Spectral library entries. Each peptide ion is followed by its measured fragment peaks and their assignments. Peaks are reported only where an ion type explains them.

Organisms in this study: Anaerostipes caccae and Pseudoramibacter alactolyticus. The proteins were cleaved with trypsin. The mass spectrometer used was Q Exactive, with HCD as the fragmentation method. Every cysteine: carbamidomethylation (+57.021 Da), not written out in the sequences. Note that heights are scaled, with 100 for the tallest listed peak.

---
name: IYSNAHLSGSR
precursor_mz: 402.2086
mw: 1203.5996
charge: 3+
peaks:
  - [86.10, 100, "immonium L/I"]
  - [87.06, 7, "immonium N"]
  - [110.07, 27, "immonium H"]
  - [112.09, 3, "immonium R-NH3"]
  - [136.08, 70, "immonium Y"]
  - [158.09, 4, "y1-NH3"]
  - [175.12, 8, "y1"]
  - [181.11, 3, "internal AH-CO"]
  - [202.08, 9, "internal SN"]
  - [209.10, 5, "internal AH"]
  - [223.11, 4, "internal YS-CO"]
  - [223.16, 2, "internal HL-CO"]
  - [249.16, 14, "a2"]
  - [251.10, 3, "internal YS"]
  - [251.15, 3, "internal HL"]
  - [319.18, 3, "y3"]
  - [323.15, 2, "internal NAH"]
  - [328.68, 16, "y6++"]
  - [364.20, 4, "y7++"]
  - [395.20, 4, "internal HLSG"]
  - [406.20, 27, "y4"]
  - [410.18, 5, "internal SNAH"]
  - [421.22, 6, "y8++"]
  - [455.73, 2, "y9-H2O++"]
  - [456.22, 3, "y9-NH3++"]
  - [464.73, 21, "y9++"]
  - [519.29, 28, "y5"]
  - [537.26, 3, "y10-H2O++"]
  - [537.76, 3, "y10-NH3++"]
  - [546.26, 13, "y10++"]
  - [656.35, 20, "y6"]
  - [727.38, 8, "y7"]
  - [841.43, 6, "y8"]
  - [928.46, 3, "y9"]
Conf.: confident, 99%

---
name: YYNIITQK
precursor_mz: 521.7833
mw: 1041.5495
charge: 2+
peaks:
  - [74.06, 5, "immonium T"]
  - [84.04, 3, "immonium Q-NH3"]
  - [84.08, 19, "immonium K-NH3"]
  - [86.10, 41, "immonium L/I"]
  - [87.06, 4, "immonium N"]
  - [101.07, 4, "immonium Q"]
  - [129.10, 20, "y1-H2O"]
  - [130.09, 10, "y1-NH3"]
  - [136.08, 100, "immonium Y"]
  - [147.11, 16, "y1"]
  - [197.13, 3, "internal IT-H2O"]
  - [200.14, 7, "internal NI-CO"]
  - [215.14, 4, "internal IT"]
  - [228.13, 10, "internal NI"]
  - [230.11, 4, "internal TQ"]
  - [275.17, 5, "y2"]
  - [299.14, 37, "a2"]
  - [327.13, 4, "b2"]
  - [376.22, 15, "y3"]
  - [441.17, 4, "b3"]
  - [471.29, 6, "y4-H2O"]
  - [489.30, 10, "y4"]
  - [716.43, 17, "y6"]
Conf.: confident, 99%

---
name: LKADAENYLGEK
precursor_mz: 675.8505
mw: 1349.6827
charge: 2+
peaks:
  - [102.06, 2, "immonium E"]
  - [129.10, 100, "y1-H2O"]
  - [130.09, 3, "y1-NH3"]
  - [136.08, 3, "immonium Y"]
  - [143.12, 2, "internal LG-CO"]
  - [147.11, 6, "y1"]
  - [159.08, 2, "internal AD-CO"]
  - [171.11, 2, "internal LG"]
  - [187.07, 2, "internal AD"]
  - [200.14, 1, "internal KA"]
  - [225.16, 2, "b2-NH3"]
  - [242.19, 14, "b2"]
  - [258.11, 2, "internal ADA"]
  - [258.14, 1, "y2-H2O"]
  - [313.22, 4, "b3"]
  - [315.17, 2, "y3-H2O"]
  - [333.18, 9, "y3"]
  - [387.15, 1, "internal ADAE"]
  - [446.26, 8, "y4"]
  - [609.32, 5, "y5"]
  - [610.79, 4, "y11-NH3++"]
  - [619.31, 22, "y11++"]
  - [666.84, 2, "p-H2O++"]
  - [723.37, 5, "y6"]
  - [852.40, 4, "y7"]
  - [905.44, 2, "b8"]
  - [923.45, 9, "y8"]
  - [1038.47, 15, "y9"]
  - [1109.51, 50, "y10"]
Conf.: confident, 99%